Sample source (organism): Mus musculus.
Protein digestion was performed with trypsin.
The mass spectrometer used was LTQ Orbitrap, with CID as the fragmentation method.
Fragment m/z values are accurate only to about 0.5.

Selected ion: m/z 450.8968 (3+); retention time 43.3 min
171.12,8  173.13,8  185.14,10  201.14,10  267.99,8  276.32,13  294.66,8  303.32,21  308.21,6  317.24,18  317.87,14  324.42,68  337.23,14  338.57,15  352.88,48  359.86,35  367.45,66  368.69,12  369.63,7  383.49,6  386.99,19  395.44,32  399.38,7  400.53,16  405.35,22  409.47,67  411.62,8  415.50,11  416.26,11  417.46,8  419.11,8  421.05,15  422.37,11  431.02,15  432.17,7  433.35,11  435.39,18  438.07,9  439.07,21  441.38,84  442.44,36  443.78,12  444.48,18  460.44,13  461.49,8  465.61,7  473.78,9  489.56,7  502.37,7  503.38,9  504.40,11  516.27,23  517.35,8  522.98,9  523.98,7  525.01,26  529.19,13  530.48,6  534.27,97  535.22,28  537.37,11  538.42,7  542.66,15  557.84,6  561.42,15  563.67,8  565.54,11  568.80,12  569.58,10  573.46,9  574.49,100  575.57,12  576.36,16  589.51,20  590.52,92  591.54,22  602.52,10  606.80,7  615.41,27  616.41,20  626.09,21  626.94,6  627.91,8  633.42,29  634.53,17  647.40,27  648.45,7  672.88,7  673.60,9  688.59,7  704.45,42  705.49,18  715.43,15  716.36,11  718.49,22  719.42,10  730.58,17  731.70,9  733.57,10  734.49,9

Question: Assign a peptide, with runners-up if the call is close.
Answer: FKDLEALEEEK
Estimated probability: 0.99

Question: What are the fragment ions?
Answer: 405.35 y3, 534.27 y4, 647.40 y5, 324.42 y5++, 718.49 y6, 359.86 y6++, 602.52 y10++, 504.40 b4, 633.42 b5, 317.24 b5++, 704.45 b6, 352.88 b6++, 409.47 b7++, 516.27 y4-H2O, 276.32 y2 or b2, 517.35 y4-H2O 13C, 535.22 y4 13C, 648.45 y5 13C, 705.49 b6 13C, 719.42 y6 13C

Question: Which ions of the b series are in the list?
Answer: b4, b5, b6 and b7.

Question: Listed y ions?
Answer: y3, y4, y5, y6 and y10.